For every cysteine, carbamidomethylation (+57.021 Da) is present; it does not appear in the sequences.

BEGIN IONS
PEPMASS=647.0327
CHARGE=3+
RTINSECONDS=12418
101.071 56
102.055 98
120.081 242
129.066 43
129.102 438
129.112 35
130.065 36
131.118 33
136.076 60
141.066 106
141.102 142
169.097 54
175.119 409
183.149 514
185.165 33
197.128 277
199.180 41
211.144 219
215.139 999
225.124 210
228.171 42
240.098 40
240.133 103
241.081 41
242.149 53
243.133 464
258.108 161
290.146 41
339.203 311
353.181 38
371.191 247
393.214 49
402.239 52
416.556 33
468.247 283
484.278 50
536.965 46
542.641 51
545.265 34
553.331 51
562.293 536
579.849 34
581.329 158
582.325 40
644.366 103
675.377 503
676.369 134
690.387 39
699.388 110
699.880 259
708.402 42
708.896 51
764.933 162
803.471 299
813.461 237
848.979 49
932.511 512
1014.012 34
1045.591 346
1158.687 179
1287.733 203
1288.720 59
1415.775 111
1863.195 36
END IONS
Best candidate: ELAPLQELIEKLGSKDR (0.99)
Molecular formula: C85H147N23O28 | Precursor error: -1.2 ppm | Explained intensity: 81% | Cleavages seen: 13 of 16 | Protein's organism: Homo sapiens | Residues the ladder does not order: E1-L2, G13-K15
Fragment ions: a2 at 215.139 | y5 at 562.293 | internal PL-CO at 183.149 | y8 at 932.511 | y6 at 675.377 | b2 at 243.133 | y1 at 175.119 | y9 at 1045.591 | internal PLQ at 339.203 | y7 at 803.471 | internal PLQE at 468.247 | y12-NH3(2+) at 699.880 | internal LQE at 371.191 | y14(2+) at 813.461 | internal PL at 211.144 | b2-H2O at 225.124 | y11 at 1287.733 | y10 at 1158.687 | y13(2+) at 764.933 | internal QE at 258.108 | internal PLQEL at 581.329 | internal AP-CO at 141.102 | y12 at 1415.775 | y12-H2O(2+) at 699.388 | y11(2+) at 644.366 | a1 at 102.055 | immonium Q at 101.071 | internal AP at 169.097 | internal LQ at 242.149 | y7(2+) at 402.239 | y14(3+) at 542.641 | b13-H2O(2+) at 708.896 | internal LQEL at 484.278 | y15(2+) at 848.979 | b4-H2O at 393.214 | y12(2+) at 708.402 | y2 at 290.146 | internal QE-H2O at 240.098 | internal LQE-H2O at 353.181 | immonium R at 129.112 | y5-NH3 at 545.265 | y10(2+) at 579.849

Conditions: The sample derives from Homo sapiens. Sample conditions: material: peripheral blood mononuclear cells; treatment: inflammatory stimulation; extract: cytoplasmic protein fraction; method: Q Exactive, shotgun LC-MS/MS. Protease: trypsin. Fragmented by HCD.